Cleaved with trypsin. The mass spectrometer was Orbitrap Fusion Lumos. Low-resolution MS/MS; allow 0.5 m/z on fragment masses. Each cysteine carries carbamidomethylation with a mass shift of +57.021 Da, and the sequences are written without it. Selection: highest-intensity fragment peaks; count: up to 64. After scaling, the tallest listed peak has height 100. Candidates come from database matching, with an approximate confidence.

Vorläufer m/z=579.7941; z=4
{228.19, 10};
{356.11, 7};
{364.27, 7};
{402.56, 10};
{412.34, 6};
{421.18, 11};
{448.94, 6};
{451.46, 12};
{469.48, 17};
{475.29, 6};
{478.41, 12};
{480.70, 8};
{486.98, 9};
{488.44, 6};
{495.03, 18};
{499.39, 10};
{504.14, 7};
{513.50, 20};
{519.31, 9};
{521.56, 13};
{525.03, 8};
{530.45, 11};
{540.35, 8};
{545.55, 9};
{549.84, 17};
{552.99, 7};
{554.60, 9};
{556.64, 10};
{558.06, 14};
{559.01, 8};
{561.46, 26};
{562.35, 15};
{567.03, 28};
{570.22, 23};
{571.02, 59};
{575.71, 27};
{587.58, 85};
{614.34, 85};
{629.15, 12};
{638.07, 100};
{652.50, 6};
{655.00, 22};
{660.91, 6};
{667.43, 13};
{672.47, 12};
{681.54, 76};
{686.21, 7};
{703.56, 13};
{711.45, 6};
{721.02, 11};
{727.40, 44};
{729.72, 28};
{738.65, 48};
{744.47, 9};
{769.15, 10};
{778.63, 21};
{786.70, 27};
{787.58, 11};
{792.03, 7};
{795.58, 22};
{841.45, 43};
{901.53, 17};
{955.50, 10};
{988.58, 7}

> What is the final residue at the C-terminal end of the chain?
Arginine (R).

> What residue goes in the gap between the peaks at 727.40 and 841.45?
Between the peaks lies a gap of 114.05, matching asparagine (N), for which the residue mass is 114.04.

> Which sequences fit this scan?
1. ARPSSDLNNSTGQSPHHKVQR: firm

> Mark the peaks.
ion	m/z
b_2	228.19
b_7^2	364.27
b_4	412.34
b_8^2	421.18
y_7^2	451.46
b_9^2	478.41
y_8^2	495.03
b_5	499.39
y_4	530.45
y_10^2	587.58
b_6	614.34
y_11^2	638.07
y_5	667.43
y_12^2	681.54
b_7	727.40
y_13^2	738.65
y_14^2	795.58
b_8	841.45
y_7	901.53
b_9	955.50
y_8	988.58